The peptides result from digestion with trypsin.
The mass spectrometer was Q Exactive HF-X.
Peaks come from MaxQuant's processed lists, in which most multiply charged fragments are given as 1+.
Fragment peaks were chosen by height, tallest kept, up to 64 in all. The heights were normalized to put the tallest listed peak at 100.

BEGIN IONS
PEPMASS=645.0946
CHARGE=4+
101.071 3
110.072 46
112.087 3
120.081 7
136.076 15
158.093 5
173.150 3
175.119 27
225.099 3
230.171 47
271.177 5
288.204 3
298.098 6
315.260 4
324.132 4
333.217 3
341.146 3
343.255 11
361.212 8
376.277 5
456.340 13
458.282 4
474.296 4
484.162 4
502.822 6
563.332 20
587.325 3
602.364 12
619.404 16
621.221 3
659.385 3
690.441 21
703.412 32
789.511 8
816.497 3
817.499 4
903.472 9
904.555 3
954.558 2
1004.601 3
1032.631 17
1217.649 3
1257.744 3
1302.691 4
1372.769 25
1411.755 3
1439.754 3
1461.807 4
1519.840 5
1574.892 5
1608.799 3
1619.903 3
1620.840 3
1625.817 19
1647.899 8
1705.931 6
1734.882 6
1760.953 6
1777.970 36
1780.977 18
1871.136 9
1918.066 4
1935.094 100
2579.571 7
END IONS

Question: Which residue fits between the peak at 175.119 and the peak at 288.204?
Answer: The gap is 113.085, which matches leucine or isoleucine (L/I), residue mass 113.084.

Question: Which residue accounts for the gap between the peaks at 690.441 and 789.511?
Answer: Between the peaks lies a gap of 99.070, matching valine (V), for which the residue mass is 99.068.

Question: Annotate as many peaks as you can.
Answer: 110.072 [imm H] | 112.087 [imm R-NH3] | 136.076 [imm Y] | 158.093 [y1-NH3] | 175.119 [y1] | 230.171 [tag ion] | 271.177 [y2-NH3] | 288.204 [y2] | 315.260 [a1] | 324.132 [internal HAD] | 343.255 [b1] | 456.340 [b2] | 484.162 [internal C(+57.02)HAD] | 602.364 [y6] | 619.404 [b3] | 690.441 [b4] | 703.412 [y7] | 789.511 [b5] | 816.497 [y8] | 1004.601 [b7]

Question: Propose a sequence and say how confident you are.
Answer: {"(+229.16)-LLYAVNTHC(+57.02)HADHITGSGLLR": "99%"}